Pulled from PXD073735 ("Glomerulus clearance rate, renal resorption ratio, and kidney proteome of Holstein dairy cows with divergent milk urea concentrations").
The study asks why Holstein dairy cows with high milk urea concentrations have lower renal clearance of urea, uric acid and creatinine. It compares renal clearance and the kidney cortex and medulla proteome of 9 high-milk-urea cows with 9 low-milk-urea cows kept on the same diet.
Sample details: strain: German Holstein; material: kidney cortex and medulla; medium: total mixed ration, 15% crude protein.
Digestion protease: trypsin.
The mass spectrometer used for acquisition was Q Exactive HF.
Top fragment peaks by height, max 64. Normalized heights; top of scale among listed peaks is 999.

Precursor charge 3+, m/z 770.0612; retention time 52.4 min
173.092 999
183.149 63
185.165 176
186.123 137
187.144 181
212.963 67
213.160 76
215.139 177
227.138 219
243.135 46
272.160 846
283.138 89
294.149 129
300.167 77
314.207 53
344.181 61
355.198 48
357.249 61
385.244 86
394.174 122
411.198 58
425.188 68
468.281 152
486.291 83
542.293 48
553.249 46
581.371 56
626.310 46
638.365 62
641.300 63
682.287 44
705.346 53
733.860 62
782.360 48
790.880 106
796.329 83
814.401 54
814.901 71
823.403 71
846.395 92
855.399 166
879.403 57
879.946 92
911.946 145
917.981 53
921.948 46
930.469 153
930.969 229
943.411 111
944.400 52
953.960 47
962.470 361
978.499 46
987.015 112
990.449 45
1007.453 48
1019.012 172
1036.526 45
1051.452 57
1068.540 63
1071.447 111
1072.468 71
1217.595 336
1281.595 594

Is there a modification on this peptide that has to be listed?
Yes, the peptide carries oxidation on M19.

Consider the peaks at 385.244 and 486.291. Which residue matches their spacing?
The gap is 101.047, which matches threonine (T), residue mass 101.048.

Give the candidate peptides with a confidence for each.
TAVITIENGKPIQFNEQMM(ox)K, probability 0.95

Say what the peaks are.
294.149 = y2+, 425.188 = y3+, 553.249 = y4+, 682.287 = y5+, 796.329 = y6+, 943.411 = y7+, 1071.447 = y8+, 1281.595 = y10+, 641.300 = y10++, 705.346 = y11++, 733.860 = y12++, 790.880 = y13++, 855.399 = y14++, 911.946 = y15++, 962.470 = y16++, 1019.012 = y17++, 1068.540 = y18++, 173.092 = b2+, 272.160 = b3+, 385.244 = b4+, 486.291 = b5+, 879.403 = y7-CH4SO+, 1217.595 = y10-CH4SO+, 782.360 = y13-NH3++, 823.403 = y14-CH4SO++, 846.395 = y14-H2O++, 879.946 = y15-CH4SO++, 930.469 = y16-CH4SO++, 953.960 = y16-NH3++, 987.015 = y17-CH4SO++, 468.281 = b5-H2O+, 581.371 = b6-H2O+, 357.249 = a4+, 185.165 = VI-CO internal, 186.123 = GK internal, 187.144 = IT-CO internal, 213.160 = VI internal, 215.139 = IT internal, 243.135 = IE internal, 300.167 = NGK internal, 314.207 = VIT internal, 344.181 = TIE internal, 930.969 = y16-CH4SO++ iso1